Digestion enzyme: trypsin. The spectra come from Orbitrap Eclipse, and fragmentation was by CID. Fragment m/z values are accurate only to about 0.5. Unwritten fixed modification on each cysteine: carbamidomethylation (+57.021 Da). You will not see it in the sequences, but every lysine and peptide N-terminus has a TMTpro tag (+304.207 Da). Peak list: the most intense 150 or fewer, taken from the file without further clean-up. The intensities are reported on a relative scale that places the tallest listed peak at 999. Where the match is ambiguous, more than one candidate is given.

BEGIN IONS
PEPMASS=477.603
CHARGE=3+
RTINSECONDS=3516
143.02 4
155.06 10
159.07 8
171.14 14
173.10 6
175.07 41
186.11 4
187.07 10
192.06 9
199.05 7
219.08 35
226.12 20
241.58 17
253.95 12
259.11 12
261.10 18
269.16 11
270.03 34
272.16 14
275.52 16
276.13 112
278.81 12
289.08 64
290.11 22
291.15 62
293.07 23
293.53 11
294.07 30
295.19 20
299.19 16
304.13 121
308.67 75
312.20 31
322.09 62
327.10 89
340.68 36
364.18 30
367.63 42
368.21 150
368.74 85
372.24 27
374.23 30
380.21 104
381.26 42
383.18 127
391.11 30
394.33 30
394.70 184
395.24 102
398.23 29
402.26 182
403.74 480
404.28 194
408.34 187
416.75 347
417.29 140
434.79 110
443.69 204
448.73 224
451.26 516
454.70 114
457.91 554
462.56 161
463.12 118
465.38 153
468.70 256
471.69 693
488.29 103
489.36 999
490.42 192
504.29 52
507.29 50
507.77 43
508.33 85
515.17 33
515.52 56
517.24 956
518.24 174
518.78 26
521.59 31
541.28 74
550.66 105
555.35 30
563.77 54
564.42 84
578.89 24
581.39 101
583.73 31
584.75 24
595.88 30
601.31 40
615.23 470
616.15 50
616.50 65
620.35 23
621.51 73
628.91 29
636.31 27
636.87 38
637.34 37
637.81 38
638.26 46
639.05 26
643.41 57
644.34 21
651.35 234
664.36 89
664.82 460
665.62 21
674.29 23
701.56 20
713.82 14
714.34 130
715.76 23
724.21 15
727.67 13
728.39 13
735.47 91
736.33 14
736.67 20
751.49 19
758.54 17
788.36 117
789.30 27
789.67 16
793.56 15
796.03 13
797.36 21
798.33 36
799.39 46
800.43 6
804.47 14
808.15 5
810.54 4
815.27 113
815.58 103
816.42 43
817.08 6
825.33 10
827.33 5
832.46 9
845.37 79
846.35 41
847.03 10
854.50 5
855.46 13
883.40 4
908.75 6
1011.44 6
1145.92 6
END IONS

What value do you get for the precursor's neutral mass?
Subtract 1.00728 from the m/z and multiply the result by 3: 1429.787 Da.

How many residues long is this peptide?
It has 11 residues.

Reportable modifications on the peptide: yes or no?
No, none to report.

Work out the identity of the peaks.
- 175.07: y1
- 289.08: y2
- 402.26: y3
- 517.24: y4
- 616.50: y5
- 308.67: y5^2
- 788.36: y7
- 394.70: y7^2
- 845.37: y8
- 489.36: b2
- 643.41: b4
- 380.21: b5^2
- 815.58: b6
- 408.34: b6^2
- 457.91: b7^2
- 448.73: b7-H2O^2
- 490.42: b2 iso1
- 518.24: y4 iso1
- 644.34: b4 iso1
- 789.30: y7 iso1
- 816.42: b6 iso1
- 846.35: y8 iso1

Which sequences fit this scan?
IAPGDGVDLNR (prob. 99%)

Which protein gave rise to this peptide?
Zinc carboxypeptidase (KY5_1872c, A0A291Q522), residues 257 to 267.

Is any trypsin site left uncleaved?
No missed sites.

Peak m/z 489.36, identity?
You are looking at b2 at m/z 489.36, which corresponds to the first 2 residues (IA), charge 1+.